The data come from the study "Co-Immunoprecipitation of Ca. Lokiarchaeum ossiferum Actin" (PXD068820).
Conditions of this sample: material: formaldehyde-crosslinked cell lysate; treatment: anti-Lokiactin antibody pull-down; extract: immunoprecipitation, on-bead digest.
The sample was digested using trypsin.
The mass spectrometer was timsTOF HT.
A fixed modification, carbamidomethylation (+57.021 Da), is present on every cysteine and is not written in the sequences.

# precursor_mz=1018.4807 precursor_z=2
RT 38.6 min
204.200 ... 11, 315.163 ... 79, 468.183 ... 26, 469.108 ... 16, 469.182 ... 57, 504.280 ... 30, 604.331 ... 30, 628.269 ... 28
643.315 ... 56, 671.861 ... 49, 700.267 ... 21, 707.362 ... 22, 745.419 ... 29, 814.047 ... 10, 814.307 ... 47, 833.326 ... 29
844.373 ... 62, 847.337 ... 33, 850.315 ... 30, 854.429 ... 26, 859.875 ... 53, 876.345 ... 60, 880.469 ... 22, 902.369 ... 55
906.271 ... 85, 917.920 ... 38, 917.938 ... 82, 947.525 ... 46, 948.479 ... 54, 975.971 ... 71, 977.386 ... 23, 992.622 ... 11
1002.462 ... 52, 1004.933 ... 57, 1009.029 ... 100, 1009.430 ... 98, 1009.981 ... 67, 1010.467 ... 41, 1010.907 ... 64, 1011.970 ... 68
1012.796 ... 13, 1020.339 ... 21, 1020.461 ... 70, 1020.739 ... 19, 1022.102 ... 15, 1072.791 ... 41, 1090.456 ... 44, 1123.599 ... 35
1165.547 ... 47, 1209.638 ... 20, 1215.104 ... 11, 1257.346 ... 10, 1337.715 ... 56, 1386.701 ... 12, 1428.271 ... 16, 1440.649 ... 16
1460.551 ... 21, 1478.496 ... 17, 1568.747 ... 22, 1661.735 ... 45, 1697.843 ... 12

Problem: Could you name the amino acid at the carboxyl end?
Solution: Arginine (R).

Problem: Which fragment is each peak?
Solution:
504.280 → y_4
1568.747 → y_13
1697.843 → y_14
917.938 → y_15 2+
468.183 → b_4
700.267 → b_6
814.307 → b_7
977.386 → b_8
1090.456 → b_9
1661.735 → b_14
1009.981 → precursor-NH3 2+

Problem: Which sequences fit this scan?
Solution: SNHEMTNYLSLQNETVR (confidence 0.99)

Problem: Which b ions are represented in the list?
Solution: b4, b6, b7, b8, b9 and b14.

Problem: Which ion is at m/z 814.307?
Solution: m/z 814.307 is identified as b_7, representing the first 7 residues (SNHEMTN), charge 1+.

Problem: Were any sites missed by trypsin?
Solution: There are none.

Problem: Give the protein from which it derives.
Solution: Uncharacterized protein (NEF87_002918, A0ABY6HSZ6), residues 50 to 66.